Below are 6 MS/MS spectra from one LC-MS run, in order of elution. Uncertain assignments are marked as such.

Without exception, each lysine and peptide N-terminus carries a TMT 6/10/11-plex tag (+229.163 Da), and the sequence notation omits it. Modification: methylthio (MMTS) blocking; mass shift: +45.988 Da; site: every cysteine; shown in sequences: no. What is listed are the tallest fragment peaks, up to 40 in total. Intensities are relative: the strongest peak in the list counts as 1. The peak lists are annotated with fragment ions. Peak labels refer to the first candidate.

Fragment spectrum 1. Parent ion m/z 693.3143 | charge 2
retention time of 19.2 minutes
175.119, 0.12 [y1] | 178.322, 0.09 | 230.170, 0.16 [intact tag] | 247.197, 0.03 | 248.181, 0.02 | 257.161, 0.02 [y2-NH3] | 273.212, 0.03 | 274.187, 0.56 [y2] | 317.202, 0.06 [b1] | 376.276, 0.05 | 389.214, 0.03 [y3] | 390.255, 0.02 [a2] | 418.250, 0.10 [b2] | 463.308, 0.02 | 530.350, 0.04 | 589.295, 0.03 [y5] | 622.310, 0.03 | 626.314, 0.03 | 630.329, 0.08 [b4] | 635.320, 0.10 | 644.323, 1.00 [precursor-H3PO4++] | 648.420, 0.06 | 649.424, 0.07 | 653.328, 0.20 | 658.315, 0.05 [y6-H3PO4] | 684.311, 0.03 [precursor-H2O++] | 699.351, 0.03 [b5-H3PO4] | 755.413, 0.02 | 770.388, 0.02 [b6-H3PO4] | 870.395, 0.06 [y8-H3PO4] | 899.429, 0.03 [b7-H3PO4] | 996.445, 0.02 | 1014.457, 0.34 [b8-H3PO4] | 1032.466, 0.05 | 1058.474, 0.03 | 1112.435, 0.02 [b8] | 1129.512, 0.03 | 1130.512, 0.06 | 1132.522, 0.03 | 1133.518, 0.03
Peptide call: STPDS[+79.9663]AEDVR
Confidence in the match: confident

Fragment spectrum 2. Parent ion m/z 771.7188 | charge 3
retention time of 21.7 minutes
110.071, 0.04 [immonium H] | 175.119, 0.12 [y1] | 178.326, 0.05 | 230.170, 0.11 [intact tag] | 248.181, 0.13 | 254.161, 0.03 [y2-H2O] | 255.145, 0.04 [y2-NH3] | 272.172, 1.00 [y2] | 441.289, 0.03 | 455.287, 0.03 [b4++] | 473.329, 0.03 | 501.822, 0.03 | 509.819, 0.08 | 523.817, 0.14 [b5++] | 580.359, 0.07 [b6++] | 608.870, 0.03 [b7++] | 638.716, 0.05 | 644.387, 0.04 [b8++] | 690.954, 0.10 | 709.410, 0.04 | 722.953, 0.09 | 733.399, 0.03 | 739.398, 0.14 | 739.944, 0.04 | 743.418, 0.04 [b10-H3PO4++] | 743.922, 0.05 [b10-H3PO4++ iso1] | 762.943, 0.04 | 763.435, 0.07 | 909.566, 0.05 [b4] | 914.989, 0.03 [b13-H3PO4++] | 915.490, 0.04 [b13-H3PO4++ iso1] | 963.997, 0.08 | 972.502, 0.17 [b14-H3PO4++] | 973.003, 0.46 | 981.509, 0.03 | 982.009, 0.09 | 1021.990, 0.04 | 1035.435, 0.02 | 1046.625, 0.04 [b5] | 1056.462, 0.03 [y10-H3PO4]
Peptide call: QKGHHIGAQ[+0.9840]S[+79.9663]VEDDPR
Confidence in the match: fairly confident

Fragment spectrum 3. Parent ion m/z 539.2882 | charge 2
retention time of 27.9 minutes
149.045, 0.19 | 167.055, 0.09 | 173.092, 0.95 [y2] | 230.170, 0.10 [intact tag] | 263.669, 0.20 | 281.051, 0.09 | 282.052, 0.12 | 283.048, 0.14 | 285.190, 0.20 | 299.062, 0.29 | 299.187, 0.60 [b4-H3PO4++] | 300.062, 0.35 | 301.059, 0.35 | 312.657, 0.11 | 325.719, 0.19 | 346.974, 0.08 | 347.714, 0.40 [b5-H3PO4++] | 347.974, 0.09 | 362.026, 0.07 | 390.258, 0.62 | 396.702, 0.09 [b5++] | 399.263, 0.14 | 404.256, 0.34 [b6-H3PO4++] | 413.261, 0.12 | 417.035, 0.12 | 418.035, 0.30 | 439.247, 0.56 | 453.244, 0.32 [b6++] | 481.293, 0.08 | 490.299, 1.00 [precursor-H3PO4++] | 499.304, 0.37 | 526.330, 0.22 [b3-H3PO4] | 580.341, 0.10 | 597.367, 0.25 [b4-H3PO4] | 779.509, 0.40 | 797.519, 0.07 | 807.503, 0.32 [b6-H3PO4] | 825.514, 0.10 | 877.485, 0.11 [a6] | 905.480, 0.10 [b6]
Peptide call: RAS[+79.9663]APLPG
Confidence in the match: confident

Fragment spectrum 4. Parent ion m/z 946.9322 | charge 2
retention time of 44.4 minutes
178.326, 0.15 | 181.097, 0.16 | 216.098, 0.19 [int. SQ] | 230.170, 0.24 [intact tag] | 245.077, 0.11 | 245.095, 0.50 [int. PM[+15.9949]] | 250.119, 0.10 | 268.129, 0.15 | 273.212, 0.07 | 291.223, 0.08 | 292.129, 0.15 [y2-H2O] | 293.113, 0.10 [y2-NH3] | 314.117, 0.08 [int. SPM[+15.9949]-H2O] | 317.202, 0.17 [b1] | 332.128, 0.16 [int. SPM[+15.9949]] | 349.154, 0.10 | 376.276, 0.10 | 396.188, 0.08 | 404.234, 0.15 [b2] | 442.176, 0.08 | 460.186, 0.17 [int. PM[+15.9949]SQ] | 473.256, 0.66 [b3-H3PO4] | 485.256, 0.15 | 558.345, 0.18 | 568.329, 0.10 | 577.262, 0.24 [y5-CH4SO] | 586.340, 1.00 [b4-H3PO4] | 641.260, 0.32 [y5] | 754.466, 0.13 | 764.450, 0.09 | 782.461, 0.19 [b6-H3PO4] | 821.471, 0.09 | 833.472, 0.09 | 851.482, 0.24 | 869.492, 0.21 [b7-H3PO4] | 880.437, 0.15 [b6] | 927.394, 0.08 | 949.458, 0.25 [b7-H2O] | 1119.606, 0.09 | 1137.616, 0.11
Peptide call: SSS[+79.9663]LPVSPTSPM[+15.9949]SQY
Confidence in the match: fairly confident

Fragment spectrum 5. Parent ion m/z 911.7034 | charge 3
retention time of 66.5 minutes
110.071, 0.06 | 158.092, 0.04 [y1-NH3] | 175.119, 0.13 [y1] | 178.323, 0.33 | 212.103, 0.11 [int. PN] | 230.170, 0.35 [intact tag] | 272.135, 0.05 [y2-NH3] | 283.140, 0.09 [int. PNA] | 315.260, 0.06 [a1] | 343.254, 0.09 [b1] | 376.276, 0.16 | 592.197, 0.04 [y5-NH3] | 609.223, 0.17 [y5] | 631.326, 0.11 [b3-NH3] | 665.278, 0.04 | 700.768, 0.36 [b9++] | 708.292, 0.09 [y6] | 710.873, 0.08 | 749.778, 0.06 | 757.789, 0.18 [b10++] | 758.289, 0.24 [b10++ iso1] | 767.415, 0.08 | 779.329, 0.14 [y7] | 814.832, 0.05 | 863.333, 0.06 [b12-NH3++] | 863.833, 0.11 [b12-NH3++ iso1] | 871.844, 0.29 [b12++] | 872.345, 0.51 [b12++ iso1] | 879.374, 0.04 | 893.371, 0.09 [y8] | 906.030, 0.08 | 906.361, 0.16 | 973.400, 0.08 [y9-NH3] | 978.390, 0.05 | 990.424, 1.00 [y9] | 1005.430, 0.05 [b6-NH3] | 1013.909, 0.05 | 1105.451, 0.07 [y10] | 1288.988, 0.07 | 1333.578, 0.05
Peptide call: LCRPCQCNDNIDPNAVGNCNR at M+1
Confidence in the match: leaning
Other contenders: LCRPCQCNDN[+0.9840]IDPNAVGNCNR - doubtful
Deamidation and a 13C precursor both add about 1 Da.

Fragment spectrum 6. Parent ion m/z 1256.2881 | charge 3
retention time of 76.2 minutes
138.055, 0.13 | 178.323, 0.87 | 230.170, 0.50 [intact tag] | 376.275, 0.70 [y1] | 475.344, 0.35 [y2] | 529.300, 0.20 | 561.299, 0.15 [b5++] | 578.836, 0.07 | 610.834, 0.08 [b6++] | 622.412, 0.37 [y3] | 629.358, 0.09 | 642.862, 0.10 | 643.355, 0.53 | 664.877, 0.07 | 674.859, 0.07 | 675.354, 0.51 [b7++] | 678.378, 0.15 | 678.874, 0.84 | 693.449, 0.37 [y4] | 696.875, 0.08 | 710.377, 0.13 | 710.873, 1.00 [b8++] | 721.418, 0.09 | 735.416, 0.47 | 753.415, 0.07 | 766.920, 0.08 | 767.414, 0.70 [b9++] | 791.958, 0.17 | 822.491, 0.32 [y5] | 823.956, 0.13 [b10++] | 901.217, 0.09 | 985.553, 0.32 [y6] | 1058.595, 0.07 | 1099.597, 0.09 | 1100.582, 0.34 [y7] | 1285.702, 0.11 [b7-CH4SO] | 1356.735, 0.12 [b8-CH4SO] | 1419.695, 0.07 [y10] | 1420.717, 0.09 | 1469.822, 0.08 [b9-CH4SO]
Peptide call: M[+15.9949]KEEEVEALLAGQEDSNGCIN[+0.9840]YEAFVK
Confidence in the match: tentative
Other contenders: M[+15.9949]KEEEVEALLAGQEDSN[+0.9840]GCINYEAFVK - doubtful; M[+15.9949]KEEEVEALLAGQEDSNGCINYEAFVK at M+1 - doubtful; M[+15.9949]KEEEVEALLAGQ[+0.9840]EDSNGCINYEAFVK - doubtful

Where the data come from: Organism of origin: Mus musculus. Experimental condition: strain: C57BL/6J; material: quadriceps muscle; extract: TiO2 phosphopeptide enrichment (acetyl-lysine flow-through); sex: male; mixed groups: young, aged, aged + Corylin, pooled reference. The peptides come from proteins digested with trypsin. Measurements were performed with Orbitrap Fusion Lumos as the instrument.